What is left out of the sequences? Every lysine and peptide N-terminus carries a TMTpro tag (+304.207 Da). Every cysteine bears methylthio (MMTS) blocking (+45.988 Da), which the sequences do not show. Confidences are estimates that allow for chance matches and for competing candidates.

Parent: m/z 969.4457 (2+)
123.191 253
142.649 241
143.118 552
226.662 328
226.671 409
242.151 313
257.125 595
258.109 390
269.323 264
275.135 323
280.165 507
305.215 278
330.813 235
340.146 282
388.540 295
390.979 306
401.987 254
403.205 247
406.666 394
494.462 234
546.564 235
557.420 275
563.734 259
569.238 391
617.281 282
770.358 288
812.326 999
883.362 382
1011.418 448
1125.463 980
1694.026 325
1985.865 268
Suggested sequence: CDQDAQNPLSAGLQGA
How sure: 0.90
Other possibilities: none in contention
Molecular formula: C72[13C]7H129N21[15N]2O29S2
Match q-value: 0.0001
Cleavage: one end was not made by the enzyme
Peak assignments:
123.191 253 ?
142.649 241 ?
143.118 552 ?
226.662 328 ?
226.671 409 ?
242.151 313 internal AGL
257.125 595 y3-H2O+
258.109 390 y3-NH3+
269.323 264 ?
275.135 323 y3+
280.165 507 ?
305.215 278 whole tag
330.813 235 ?
340.146 282 ?
388.540 295 ?
390.979 306 ?
401.987 254 ?
403.205 247 ?
406.666 394 ?
494.462 234 ?
546.564 235 ?
557.420 275 ?
563.734 259 ?
569.238 391 b2+
617.281 282 ?
770.358 288 ?
812.326 999 b4+
883.362 382 b5+
1011.418 448 b6+
1125.463 980 b7+
1694.026 325 ?
1985.865 268 ?

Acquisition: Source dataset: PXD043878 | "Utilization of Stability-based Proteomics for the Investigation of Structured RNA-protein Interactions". Sampled organism(s): Homo sapiens. Experimental condition: strain: LNCaP; material: nuclear lysate. Protease: trypsin. Tandem mass spectra were obtained on Orbitrap Exploris 480 by means of HCD fragmentation.